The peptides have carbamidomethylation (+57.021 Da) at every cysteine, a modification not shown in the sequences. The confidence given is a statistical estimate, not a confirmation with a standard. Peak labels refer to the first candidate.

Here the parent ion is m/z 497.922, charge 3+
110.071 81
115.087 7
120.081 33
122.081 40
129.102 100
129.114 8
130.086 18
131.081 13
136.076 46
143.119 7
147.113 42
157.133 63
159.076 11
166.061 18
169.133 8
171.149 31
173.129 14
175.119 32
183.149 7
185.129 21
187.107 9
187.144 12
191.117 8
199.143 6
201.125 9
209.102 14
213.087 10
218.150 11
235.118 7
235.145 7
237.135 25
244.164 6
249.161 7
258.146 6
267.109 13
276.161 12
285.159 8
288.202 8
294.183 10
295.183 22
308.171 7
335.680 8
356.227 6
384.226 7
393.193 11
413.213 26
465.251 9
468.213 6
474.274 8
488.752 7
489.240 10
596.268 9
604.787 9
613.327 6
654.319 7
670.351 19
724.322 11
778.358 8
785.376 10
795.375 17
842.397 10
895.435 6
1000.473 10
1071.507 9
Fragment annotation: y1 at 147.11; y3 at 413.21; y5 at 613.33; y6 at 670.35; y6^2 at 335.68; y7 at 785.38; y7^2 at 393.19; y8 at 842.40; y10 at 1000.47; y11 at 1071.51; y12^2 at 604.79; y13^2 at 654.32; b2 at 185.13; y1-H2O at 129.10; y1-NH3 at 130.09; y2-H2O at 258.15; y12-NH3^2 at 596.27; a2 at 157.13; int VHA at 308.17; imm(H) at 110.07
Putative peptide: AIVHAGTGN(deam)GSIHEK [very high]
Formula: C63H102N20O22
Matched intensity: 45%
Backbone bonds with an ion: 10 of 14
Neutral mass: 1490.744 Da
Order not shown by the fragments: A1-I2, G6-T7, S11-I12, H13-E14

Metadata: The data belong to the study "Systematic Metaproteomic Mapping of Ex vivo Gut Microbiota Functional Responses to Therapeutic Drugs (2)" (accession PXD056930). The proteins were cleaved with trypsin. Run on Orbitrap Exploris 480, fragmented with HCD.